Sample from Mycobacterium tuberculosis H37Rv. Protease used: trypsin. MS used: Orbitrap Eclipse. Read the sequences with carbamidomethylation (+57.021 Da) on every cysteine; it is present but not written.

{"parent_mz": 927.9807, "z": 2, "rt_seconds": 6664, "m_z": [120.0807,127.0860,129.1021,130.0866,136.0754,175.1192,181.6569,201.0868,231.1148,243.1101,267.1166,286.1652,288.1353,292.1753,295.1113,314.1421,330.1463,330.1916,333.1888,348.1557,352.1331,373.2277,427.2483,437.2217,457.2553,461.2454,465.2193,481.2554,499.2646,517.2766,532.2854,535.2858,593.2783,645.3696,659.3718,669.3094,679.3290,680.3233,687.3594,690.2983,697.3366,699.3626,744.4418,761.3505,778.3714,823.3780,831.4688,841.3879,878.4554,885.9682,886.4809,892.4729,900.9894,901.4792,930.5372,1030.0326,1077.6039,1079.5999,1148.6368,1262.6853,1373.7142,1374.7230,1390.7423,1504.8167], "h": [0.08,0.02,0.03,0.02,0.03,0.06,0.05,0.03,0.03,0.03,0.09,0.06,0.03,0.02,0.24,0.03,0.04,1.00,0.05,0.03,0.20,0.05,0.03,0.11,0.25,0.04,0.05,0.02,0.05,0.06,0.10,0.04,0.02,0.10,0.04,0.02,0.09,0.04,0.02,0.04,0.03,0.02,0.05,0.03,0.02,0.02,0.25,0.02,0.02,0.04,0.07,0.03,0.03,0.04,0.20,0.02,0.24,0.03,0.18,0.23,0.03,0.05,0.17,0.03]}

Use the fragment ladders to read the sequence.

Given a precursor m/z of 927.9807 and a charge of 2+, the neutral mass equals 1853.947 Da.

From a start of water plus a proton (19.018), the y ions read from the C-terminal end:
y1 175.1192: +156.1014 = R
y3 333.1888: +158.0696 = a gap that may be A + S, or G + T (this step gives no order)
y4 461.2454: +128.0566 = Q
y5 532.2854: +71.0400 = A
y6 645.3696: +113.0842 = L/I
y7 744.4418: +99.0722 = V
y8 831.4688: +87.0270 = S
y9 930.5372: +99.0684 = V
y10 1077.6039: +147.0667 = F
y11 1148.6368: +71.0329 = A
y12 1262.6853: +114.0485 = N
y13 1390.7423: +128.0570 = Q
Step from the final y ion to the whole peptide (MH+): 464.21 = a gap (residues unknown)

b ions in order from the N-terminus, measured from a proton (1.007):
b2 295.1113: +294.1040 = a gap that may be F + M(+15.99), or M + Y (this step gives no order)
b3 352.1331: +57.0218 = G
b4 465.2193: +113.0862 = L/I
b5 593.2783: +128.0590 = Q

Result: [gap 294.1040]GLQNAFVSVLAQ[gap 158.0696]R, incomplete where a mass is shown. L is written for L/I.

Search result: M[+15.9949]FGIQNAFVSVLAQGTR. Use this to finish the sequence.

294.1040 = M[+15.9949]F (calculated 294.104)
158.0696 = GT (calculated 158.069)
Whole peptide: calculated 1853.946 Da, measured 1853.947.

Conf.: 0.99
Interpreted peaks: 175.1192 (y1 +R) | 333.1888 (y3 +GT) | 461.2454 (y4 +Q) | 532.2854 (y5 +A) | 645.3696 (y6 +L) | 744.4418 (y7 +V) | 831.4688 (y8 +S) | 930.5372 (y9 +V) | 1077.6039 (y10 +F) | 1148.6368 (y11 +A) | 1262.6853 (y12 +N) | 1390.7423 (y13 +Q) | 295.1113 (b2 +M[+15.9949]F) | 352.1331 (b3 +G) | 465.2193 (b4 +I) | 593.2783 (b5 +Q) | 457.2553 (y9-17(2+)) | 1373.7142 (y13-17) | 687.3594 (y13-17(2+)) | 231.1148 (b2-64) | 288.1353 (b3-64) | 690.2983 (b6-17) | 267.1166 (a2) | 437.2217 (a4) | 243.1101 (internal-QN) | 120.0807 (F immonium)